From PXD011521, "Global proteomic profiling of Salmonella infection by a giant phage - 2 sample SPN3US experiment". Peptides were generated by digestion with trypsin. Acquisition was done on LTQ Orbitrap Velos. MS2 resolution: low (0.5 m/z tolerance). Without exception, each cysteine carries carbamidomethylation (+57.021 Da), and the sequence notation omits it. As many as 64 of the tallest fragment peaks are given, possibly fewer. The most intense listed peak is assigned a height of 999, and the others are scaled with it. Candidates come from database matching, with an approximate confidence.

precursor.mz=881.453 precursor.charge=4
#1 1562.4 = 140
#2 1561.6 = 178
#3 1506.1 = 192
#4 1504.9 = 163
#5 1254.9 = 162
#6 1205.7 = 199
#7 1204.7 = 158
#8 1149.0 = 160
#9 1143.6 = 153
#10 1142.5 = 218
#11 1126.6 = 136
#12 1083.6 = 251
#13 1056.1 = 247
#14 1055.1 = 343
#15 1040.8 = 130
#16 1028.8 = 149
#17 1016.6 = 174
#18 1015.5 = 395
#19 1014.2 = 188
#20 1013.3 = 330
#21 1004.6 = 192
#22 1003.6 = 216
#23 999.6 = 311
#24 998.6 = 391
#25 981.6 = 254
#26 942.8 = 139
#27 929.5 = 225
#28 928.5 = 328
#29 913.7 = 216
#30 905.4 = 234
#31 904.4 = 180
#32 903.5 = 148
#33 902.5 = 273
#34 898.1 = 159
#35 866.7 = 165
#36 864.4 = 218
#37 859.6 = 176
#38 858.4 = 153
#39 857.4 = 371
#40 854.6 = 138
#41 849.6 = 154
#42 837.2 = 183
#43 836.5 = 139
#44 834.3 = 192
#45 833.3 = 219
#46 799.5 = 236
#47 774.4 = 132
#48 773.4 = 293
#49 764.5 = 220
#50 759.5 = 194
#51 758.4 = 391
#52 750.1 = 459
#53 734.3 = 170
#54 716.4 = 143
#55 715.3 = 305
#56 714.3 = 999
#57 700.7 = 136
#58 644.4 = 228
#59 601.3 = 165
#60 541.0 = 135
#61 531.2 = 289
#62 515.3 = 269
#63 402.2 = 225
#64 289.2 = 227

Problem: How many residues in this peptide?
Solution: 32 residues.

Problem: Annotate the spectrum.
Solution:
289.2 y2
402.2 y3
515.3 y4
541.0 b10²⁺
601.3 b5
644.4 y5
700.7 b13²⁺
714.3 b6
715.3 b6 13C
750.1 b14²⁺
764.5 y13²⁺
773.4 y6
774.4 y6 13C
799.5 b15²⁺
849.6 y15²⁺
857.4 b16²⁺
902.5 y7
903.5 y7 13C
904.4 b17-H2O²⁺
913.7 b17²⁺
981.6 b9
998.6 b19²⁺
1013.3 y18²⁺
1015.5 y8
1016.6 y8 13C
1055.1 b20²⁺
1083.6 b21²⁺
1149.0 y21²⁺
1254.9 b24²⁺
1504.9 b28²⁺
1561.6 b29²⁺

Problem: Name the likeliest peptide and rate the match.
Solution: VRDDDIPGLVM[Oxidation]DGVVDLGIIGENVLEEELLNR [secure]

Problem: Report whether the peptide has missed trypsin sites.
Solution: 1 found, after R2.

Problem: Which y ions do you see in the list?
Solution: y2, y3, y4, y5, y6, y7, y8, y13, y15, y18 and y21.